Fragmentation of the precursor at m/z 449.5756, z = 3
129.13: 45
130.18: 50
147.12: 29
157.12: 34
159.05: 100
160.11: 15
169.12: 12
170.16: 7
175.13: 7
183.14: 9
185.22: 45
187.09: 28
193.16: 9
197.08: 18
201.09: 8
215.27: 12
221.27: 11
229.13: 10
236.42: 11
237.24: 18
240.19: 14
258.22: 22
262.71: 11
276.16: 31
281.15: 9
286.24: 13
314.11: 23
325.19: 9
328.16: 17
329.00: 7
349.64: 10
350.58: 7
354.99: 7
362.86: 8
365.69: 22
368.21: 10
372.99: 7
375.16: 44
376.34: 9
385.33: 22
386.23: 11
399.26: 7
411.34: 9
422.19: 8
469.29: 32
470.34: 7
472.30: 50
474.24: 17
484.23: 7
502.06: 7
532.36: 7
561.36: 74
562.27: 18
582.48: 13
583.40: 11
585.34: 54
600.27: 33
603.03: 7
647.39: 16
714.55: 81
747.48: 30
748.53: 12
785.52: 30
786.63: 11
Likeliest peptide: GSKPVMWSVVEK
Confidence: 99%
Close rivals: none in contention
Chemical formula: C61H99N15O17S | Monoisotopic mass: 1345.7064 Da | Precursor mass error: -1.1 ppm | Intensity explained: 37% | Bond coverage: 7 of 11 | Protein match: Isoleucine--tRNA ligase (ileS, A0AAX3WNY5) | Residues: 195-206 | Measured neutral mass: 1345.705 Da | Stretches of unproven order: G1-V5
Peaks accounted for:
mz,ion
129.13,y1-H2O
147.12,y1
159.05,W immonium
276.16,y2
281.15,y5++
375.16,y3
376.34,y3 M+1
469.29,b5
470.34,b5 M+1
474.24,y4
561.36,y5
562.27,y5 M+1
600.27,b6
747.48,y6
748.53,y6 M+1

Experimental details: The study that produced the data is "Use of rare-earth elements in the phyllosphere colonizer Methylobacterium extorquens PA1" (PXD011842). The sample is from Methylorubrum extorquens PA1. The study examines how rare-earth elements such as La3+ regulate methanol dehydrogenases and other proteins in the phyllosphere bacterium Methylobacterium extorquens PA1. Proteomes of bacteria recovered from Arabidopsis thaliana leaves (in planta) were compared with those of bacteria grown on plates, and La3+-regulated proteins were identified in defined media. The sample: strain: PA1; material: bacterial cells. The peptides come from proteins digested with trypsin. Instrument and fragmentation method: Orbitrap Fusion, HCD. Low-resolution MS/MS; allow 0.5 m/z on fragment masses.